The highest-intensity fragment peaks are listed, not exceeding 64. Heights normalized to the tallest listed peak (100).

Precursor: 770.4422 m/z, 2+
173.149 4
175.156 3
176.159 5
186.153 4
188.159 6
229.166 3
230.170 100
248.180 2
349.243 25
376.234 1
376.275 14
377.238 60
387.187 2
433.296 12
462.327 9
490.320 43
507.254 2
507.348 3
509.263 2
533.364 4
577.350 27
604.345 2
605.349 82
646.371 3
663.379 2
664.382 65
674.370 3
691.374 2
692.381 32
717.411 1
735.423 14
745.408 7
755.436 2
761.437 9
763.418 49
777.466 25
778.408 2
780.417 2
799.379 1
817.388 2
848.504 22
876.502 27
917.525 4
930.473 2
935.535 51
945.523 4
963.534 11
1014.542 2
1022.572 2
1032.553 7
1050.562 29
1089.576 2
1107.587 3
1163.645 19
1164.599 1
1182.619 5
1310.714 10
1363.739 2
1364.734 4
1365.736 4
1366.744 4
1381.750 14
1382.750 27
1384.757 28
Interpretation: [TMT6plex]-FIDSAISSGGK[TMT6plex]
Probability correct: 99%
Chemical formula: C63[13C]8H116N14[15N]2O21 | Calculated monoisotopic mass: 1538.8710 Da | Error: -0.8 ppm | Matched intensity: 83% | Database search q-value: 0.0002
Peaks accounted for:
173.149 4 ?
175.156 3 ?
176.159 5 ?
186.153 4 ?
188.159 6 ?
229.166 3 ?
230.170 100 intact tag
248.180 2 ?
349.243 25 a1
376.234 1 ?
376.275 14 y1
377.238 60 b1
387.187 2 internal-IDSA
433.296 12 y2
462.327 9 a2
490.320 43 b2
507.254 2 ?
507.348 3 ?
509.263 2 ?
533.364 4 ?
577.350 27 y4
604.345 2 ?
605.349 82 b3
646.371 3 y5-H2O
663.379 2 ?
664.382 65 y5
674.370 3 b4-H2O
691.374 2 ?
692.381 32 b4
717.411 1 ?
735.423 14 a5
745.408 7 b5-H2O
755.436 2 ?
761.437 9 p-H2O²⁺
763.418 49 b5
777.466 25 y6
778.408 2 ?
780.417 2 ?
799.379 1 ?
817.388 2 ?
848.504 22 y7
876.502 27 b6
917.525 4 y8-H2O
930.473 2 ?
935.535 51 y8
945.523 4 b7-H2O
963.534 11 b7
1014.542 2 ?
1022.572 2 a8
1032.553 7 b8-H2O
1050.562 29 b8
1089.576 2 b9-H2O
1107.587 3 b9
1163.645 19 y10
1164.599 1 b10
1182.619 5 ?
1310.714 10 ?
1363.739 2 ?
1364.734 4 ?
1365.736 4 ?
1366.744 4 ?
1381.750 14 ?
1382.750 27 ?
1384.757 28 ?

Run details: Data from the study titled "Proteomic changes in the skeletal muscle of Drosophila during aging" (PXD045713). Biological source: Drosophila melanogaster. Proteolytic enzyme: trypsin. Note that the data were acquired on Orbitrap Fusion with HCD fragmentation.